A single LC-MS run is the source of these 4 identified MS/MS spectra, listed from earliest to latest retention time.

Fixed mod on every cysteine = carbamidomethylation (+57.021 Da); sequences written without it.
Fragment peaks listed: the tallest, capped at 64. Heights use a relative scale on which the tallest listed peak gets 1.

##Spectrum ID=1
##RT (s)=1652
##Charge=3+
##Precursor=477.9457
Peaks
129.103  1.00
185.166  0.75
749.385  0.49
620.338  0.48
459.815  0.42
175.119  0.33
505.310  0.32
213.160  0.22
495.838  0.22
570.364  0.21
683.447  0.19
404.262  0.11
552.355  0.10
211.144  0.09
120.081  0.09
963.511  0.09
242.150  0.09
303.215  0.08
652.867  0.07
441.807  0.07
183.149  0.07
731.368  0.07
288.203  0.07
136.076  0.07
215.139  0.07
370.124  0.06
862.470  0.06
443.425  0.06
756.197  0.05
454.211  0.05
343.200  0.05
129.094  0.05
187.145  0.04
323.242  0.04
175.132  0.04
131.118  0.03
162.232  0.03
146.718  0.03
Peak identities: 175.12 y1, 303.22 y2, 404.26 y3, 505.31 y4, 620.34 y5, 749.39 y6, 862.47 y7, 963.51 y8, 570.36 b5, 683.45 b6, 731.37 y6-H2O, 211.14 b2-NH3, 323.24 b3-H2O, 552.36 b5-H2O, 185.17 internal VI-CO, 187.15 internal TL-CO, 213.16 internal VI, 215.14 internal TL, 242.15 internal IQ, 343.20 internal IQT
Plausible peptides:
1) KVIQTLEDTTKR - 99%
Monoisotopic mass: 1430.8093 Da
Precursor neutral mass: 1430.815 Da
Order not fixed by the main ion series: K1-Q4

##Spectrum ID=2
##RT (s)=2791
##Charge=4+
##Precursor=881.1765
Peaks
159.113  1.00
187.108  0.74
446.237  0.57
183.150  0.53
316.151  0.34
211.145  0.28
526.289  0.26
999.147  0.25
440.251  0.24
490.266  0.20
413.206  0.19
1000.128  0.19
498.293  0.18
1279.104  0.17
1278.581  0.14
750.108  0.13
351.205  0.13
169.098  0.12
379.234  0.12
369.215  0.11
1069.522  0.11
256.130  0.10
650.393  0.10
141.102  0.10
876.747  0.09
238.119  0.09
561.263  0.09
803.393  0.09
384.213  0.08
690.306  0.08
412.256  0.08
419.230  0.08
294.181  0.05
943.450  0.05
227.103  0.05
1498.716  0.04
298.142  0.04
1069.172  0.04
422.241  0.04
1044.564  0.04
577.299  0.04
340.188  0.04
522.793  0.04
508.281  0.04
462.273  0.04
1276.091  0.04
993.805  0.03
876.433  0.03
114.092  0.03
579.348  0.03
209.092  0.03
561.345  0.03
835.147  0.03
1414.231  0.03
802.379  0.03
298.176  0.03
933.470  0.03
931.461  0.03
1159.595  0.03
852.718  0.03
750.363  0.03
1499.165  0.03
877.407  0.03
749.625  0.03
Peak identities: 446.24 y4, 561.26 y5, 690.31 y6, 803.39 y7, 1044.56 y9, 522.79 y9++, 1159.60 y10, 931.46 y17++, 1278.58 y23++, 852.72 y23+++, 999.15 y28+++, 1069.17 y30+++, 187.11 b2, 316.15 b3, 413.21 b4, 526.29 b5, 169.10 b2-H2O, 298.14 b3-H2O, 508.28 b5-H2O, 159.11 a2, 498.29 a5, 876.43 prec-H2O++++, 183.15 internal PL-CO, 209.09 internal EP-H2O, 211.15 internal PL, 227.10 internal EP, 238.12 internal PAS-H2O, 256.13 internal PAS, 340.19 internal EPL, 369.22 internal LPAS, 379.23 internal PLPA, 440.25 internal PASLA, 579.35 internal PLPASL
Plausible peptides:
1) SVEPLPASLAPDSEEHSLGGQMEDIKLEDSSPR picked at isotope +1 - 90%
Monoisotopic mass: 3519.6675 Da
Precursor neutral mass: 3520.677 Da (M+1 peak)
Order not fixed by the main ion series: S1-V2, P6-A10, P11-H16, S17-E23, I25-K26, S30-R33

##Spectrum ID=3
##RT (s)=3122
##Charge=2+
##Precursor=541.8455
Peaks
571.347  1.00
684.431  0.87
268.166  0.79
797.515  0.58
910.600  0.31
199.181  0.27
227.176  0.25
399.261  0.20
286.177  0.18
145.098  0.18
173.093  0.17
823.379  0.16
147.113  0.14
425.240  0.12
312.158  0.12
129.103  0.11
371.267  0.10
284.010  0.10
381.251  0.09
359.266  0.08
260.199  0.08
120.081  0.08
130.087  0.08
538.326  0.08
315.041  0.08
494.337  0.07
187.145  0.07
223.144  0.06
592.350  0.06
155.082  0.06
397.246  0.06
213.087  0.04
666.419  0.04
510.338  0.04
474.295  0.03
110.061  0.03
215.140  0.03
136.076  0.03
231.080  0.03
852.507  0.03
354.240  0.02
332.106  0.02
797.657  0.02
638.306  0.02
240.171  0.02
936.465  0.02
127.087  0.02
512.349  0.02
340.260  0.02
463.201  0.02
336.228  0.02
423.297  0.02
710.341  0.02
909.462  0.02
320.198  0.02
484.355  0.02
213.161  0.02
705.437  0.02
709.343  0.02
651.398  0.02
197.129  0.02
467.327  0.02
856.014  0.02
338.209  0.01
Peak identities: 147.11 y1, 260.20 y2, 359.27 y3, 474.30 y4, 571.35 y5, 684.43 y6, 797.52 y7, 910.60 y8, 173.09 b2, 286.18 b3, 399.26 b4, 512.35 b5, 129.10 y1-H2O, 130.09 y1-NH3, 666.42 y6-H2O, 155.08 b2-H2O, 268.17 b3-H2O, 381.25 b4-H2O, 494.34 b5-H2O, 145.10 a2, 371.27 a4, 484.36 a5, 187.15 internal TL-CO, 197.13 internal TL-H2O, 199.18 internal LL-CO, 213.09 internal PD, 213.16 internal VI, 215.14 internal TL, 227.18 internal LL, 312.16 internal PDV, 340.26 internal LLL, 425.24 internal LPDV
Plausible peptides:
1) ATLLLPDVIK - 99%
Monoisotopic mass: 1081.6747 Da
Precursor neutral mass: 1081.676 Da
Order not fixed by the main ion series: A1-T2

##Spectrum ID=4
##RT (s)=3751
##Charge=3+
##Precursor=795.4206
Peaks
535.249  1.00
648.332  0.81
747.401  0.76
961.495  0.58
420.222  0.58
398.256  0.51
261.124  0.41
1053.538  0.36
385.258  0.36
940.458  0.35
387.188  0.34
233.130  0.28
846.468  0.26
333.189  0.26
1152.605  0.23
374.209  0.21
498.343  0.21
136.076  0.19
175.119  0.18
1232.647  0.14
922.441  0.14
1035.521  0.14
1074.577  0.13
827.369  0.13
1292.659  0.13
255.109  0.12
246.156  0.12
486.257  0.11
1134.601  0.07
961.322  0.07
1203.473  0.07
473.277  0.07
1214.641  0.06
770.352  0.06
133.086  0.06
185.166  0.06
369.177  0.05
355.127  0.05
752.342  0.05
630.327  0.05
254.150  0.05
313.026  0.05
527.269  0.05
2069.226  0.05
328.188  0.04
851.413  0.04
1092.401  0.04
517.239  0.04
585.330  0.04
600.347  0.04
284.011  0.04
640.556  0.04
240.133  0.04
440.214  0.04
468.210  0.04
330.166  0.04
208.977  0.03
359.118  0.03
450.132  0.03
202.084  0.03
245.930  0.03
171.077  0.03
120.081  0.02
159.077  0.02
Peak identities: 175.12 y1, 246.16 y2, 333.19 y3, 420.22 y4, 535.25 y5, 648.33 y6, 747.40 y7, 374.21 y7++, 846.47 y8, 961.50 y9, 1074.58 y10, 1232.65 y12, 770.35 b11, 827.37 b12, 940.46 b13, 1053.54 b14, 1152.61 b15, 517.24 y5-H2O, 630.33 y6-H2O, 1214.64 y12-H2O, 752.34 b11-H2O, 922.44 b13-H2O, 1035.52 b14-H2O, 1134.60 b15-H2O, 1292.66 b17-H2O, 159.08 internal GT, 328.19 internal LDV, 330.17 internal TLD, 387.19 internal GTLD
Plausible peptides:
1) AGDGGGGGGLAGLLVGTLDVVLDSSAR - 99%
Monoisotopic mass: 2383.2343 Da
Precursor neutral mass: 2383.240 Da
Order not fixed by the main ion series: A1-A11, G16-T17

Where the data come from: Derived from Homo sapiens. Fragmentation technique: HCD.